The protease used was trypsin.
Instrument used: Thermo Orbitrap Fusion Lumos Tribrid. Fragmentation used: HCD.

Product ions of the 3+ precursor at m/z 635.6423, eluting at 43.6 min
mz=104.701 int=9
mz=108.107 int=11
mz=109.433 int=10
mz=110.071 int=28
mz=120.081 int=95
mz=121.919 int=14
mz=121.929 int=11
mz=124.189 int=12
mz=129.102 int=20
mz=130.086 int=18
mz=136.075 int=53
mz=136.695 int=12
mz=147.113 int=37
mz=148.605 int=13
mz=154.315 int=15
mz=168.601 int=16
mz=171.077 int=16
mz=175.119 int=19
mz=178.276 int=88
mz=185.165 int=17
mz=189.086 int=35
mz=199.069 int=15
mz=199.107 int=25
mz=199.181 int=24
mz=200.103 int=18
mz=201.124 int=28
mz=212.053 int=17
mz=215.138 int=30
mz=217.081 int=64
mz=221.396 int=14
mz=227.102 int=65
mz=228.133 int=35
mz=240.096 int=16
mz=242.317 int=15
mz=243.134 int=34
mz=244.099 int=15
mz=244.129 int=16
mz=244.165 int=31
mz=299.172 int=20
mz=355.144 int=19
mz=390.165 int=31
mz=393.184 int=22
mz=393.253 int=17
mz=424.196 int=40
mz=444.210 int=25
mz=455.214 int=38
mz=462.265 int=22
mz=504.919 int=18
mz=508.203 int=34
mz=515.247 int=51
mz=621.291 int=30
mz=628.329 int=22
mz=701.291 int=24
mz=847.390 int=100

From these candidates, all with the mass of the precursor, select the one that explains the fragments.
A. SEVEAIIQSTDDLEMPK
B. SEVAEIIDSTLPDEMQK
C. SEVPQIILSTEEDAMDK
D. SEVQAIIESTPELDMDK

Answer: D
Tally of matched b and y ions: 5 for A, 2 for B, 3 for C and 10 for D.

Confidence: high, 99%
What each peak is: y1-H2O at 129.102; y1-NH3 at 130.086; y1 at 147.113; a2 at 189.086; b2-H2O at 199.069; b2 at 217.081; y2-H2O at 244.129; internal VQA at 299.172; y3 at 393.184; y7²⁺ at 424.196; b4 at 444.210; internal PELD at 455.214; y4 at 508.203; b5 at 515.247; y5 at 621.291; b6 at 628.329; y7 at 847.390